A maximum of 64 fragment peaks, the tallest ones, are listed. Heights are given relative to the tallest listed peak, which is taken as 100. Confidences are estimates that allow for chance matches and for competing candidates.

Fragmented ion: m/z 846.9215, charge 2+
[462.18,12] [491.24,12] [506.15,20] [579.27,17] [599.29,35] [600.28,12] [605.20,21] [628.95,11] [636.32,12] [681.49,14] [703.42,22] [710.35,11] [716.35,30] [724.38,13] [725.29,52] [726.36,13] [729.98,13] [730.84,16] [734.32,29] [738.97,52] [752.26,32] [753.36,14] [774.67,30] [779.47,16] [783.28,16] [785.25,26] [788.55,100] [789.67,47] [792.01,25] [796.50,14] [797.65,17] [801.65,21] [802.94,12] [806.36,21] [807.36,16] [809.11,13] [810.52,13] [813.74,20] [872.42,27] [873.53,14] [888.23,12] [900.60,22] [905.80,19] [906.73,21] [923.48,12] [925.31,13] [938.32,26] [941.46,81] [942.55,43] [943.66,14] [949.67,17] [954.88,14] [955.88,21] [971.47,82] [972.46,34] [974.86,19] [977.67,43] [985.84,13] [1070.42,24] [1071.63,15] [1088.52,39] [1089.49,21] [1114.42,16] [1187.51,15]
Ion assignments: {"y5": 579.27, "y6 +H": 716.35, "y8 +PQ": 941.46, "y9 +F": 1088.52, "y10 +V": 1187.51, "b5": 506.15, "b6 +V": 605.20, "b7 +F": 752.26, "b10 +PQH": 1114.42, "b13^2+ +KYA": 738.97, "b14^2+ +V": 788.55, "b7-H2O": 734.32, "b7 isotope": 753.36, "y8 isotope": 942.55, "y9 isotope": 1089.49}
Best hit: DGFGEVFPQHKYAVV - 99%
Mass error: -1.4 ppm; Explained intensity: 34%; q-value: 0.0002; Species: Schizosaccharomyces pombe; Stretches of unproven order: D1-E5, P8-Q9, K11-A13

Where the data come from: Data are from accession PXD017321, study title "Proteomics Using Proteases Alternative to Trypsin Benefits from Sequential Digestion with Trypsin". The sample under study is from Schizosaccharomyces pombe OY26. Sample conditions: strain: oy26; material: whole cell lysate; extract: in-gel digest with AspN. Enzyme: Asp-N. For these measurements the instrument was LTQ Orbitrap Elite and fragmentation was done by CID. Fragment tolerance: 0.5 m/z.